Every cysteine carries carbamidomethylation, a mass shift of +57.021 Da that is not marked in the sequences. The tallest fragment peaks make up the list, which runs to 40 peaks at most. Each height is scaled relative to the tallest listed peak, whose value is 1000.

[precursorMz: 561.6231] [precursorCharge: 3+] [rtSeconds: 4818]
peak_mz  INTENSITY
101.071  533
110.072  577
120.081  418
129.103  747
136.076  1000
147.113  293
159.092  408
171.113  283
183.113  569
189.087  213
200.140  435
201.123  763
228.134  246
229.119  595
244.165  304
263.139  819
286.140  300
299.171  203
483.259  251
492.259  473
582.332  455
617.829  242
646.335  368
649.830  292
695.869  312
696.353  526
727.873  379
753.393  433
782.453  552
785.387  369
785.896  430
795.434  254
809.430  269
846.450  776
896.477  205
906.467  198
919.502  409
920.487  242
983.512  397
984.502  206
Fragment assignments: 846.45 = y7, 201.12 = a2, 229.12 = b2, 110.07 = imm H, 782.45 = y7-CH4SO, 101.07 = imm Q, 492.26 = y8++, 582.33 = y5-CH4SO, 753.39 = y14-CH4SO++, 983.51 = y8, 727.87 = y13++, 785.39 = y14++, 646.34 = y5, 286.14 = b3, 649.83 = y11++, 617.83 = y11-CH4SO++
Possible identities:
1) LDGVDSLHSIVQM(ox)PR, 99%
Precursor error: +1.0 ppm; Share of listed intensity explained: 45%; Bond coverage: 7 of 14; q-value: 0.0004; Protein: Phosphoribosylaminoimidazole carboxylase (ADE2, Q92210); Measured neutral mass: 1681.847 Da; Peptide ends: one end was not made by the enzyme; Residues whose order the peaks leave open: D5-L7, S9-I10, V11-R15

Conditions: The proteins had been digested by trypsin. Fragmentation type: HCD.